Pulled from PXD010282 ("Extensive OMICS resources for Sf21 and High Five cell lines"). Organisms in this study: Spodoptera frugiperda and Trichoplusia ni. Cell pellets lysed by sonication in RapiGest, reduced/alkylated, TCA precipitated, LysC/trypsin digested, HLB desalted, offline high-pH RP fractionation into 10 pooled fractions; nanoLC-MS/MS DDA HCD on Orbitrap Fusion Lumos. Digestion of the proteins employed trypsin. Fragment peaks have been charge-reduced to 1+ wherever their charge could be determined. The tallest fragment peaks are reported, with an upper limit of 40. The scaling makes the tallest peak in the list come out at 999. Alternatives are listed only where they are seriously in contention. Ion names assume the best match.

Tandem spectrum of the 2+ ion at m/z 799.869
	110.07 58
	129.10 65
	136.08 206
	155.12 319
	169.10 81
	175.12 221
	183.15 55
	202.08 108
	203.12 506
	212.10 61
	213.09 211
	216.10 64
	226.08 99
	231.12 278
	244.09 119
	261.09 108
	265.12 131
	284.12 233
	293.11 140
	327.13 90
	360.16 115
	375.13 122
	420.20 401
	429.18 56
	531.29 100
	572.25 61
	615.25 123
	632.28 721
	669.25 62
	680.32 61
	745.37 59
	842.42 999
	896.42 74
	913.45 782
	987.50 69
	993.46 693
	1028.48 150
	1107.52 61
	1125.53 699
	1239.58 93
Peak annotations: 175.12 y1, 420.20 y3, 632.28 y5, 745.37 y6, 842.42 y7, 913.45 y8, 1028.48 y9, 1125.53 y10, 1239.58 y11, 231.12 b2, 360.16 b3, 615.25 y5-NH3, 1107.52 y10-H2O, 669.25 b6-NH3, 203.12 a2, 169.10 AP internal, 212.10 NP internal, 213.09 PD internal, 216.10 EN-CO internal, 226.08 EN-H2O internal, 244.09 EN internal, 261.09 ME internal, 284.12 PDA internal, 327.13 NPD internal, 375.13 MEN internal
Likeliest peptide: VMENPDAPIPDNMR
Reliability: 0.99
Modifications: none; Explained intensity: 75%; Backbone bonds with an ion: 10 of 13; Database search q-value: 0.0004; Measured neutral mass: 1597.723 Da